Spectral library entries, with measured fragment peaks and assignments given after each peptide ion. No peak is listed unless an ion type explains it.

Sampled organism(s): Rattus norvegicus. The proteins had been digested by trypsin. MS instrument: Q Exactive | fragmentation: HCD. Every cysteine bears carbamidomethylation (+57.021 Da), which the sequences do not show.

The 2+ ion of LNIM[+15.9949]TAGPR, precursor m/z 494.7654
175.1190;196 y1,
200.1389;360 a2,
211.1075;247 b2-NH3,
228.1342;999 b2,
261.1270;65 internal-IM[+15.9949],
272.1707;82 y2,
312.1669;58 y3-NH3,
329.1928;221 y3,
341.2179;110 b3,
400.2289;199 y4,
501.2767;741 y5,
584.3150;544 y6-CH4SO,
630.3025;70 y6-H2O,
648.3141;534 y6,
697.3971;431 y7-CH4SO,
761.3930;404 y7,
811.4426;140 y8-CH4SO,
875.4390;185 y8
Confidence in the match: 0.99

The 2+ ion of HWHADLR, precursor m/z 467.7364
158.0927;114 y1-NH3,
159.0919;169 imm. W,
175.1190;560 y1,
288.2027;999 y2,
296.1505;388 a2,
324.1448;442 b2,
510.2093;122 internal-WHAD,
611.3257;578 y5,
797.3985;301 y6
Confidence in the match: 0.95

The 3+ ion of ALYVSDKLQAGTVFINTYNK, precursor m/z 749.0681
147.1128;306 y1,
157.1335;980 a2,
172.1081;189 internal-QA-CO,
185.1285;607 b2,
200.1031;322 internal-QA,
244.1299;235 y2-NH3,
257.1239;151 internal-QAG,
261.1563;455 y2,
263.1393;179 y4^2+,
348.1917;572 b3,
424.2180;362 y3,
525.2641;169 y4,
639.3107;574 y5,
752.3938;491 y6,
899.4619;999 y7,
998.5343;254 y8,
1018.5585;141 b9,
1138.5815;544 y10-H2O,
1156.5986;345 y10,
1227.6295;254 y11,
1355.6936;177 y12
Confidence in the match: 0.99

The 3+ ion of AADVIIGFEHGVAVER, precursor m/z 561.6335
143.0813;465 b2,
171.1132;87 internal-IG,
175.1188;285 y1,
177.1029;121 internal-GF-CO,
185.1652;188 internal-VI-CO,
187.0719;84 internal-AD,
187.1079;435 internal-DV-CO,
199.1802;272 internal-II-CO,
205.0980;78 internal-GF,
213.1607;144 internal-VI,
215.1030;293 internal-DV,
227.1760;101 internal-II,
258.1085;999 b3,
284.1978;80 internal-IIG,
286.1410;135 internal-ADV,
328.1877;158 internal-DVI,
329.1821;335 a4,
357.1775;274 b4,
384.2108;165 y7^2+,
399.2251;103 internal-ADVI,
474.2643;179 y4,
550.7776;303 y10^2+,
573.3343;98 y5,
607.3214;264 y11^2+,
630.3563;622 y6,
663.8574;138 y12^2+,
767.4140;431 y7,
896.4604;205 y8,
1043.5278;101 y9,
1100.5466;584 y10,
1213.6373;186 y11
Confidence in the match: 0.99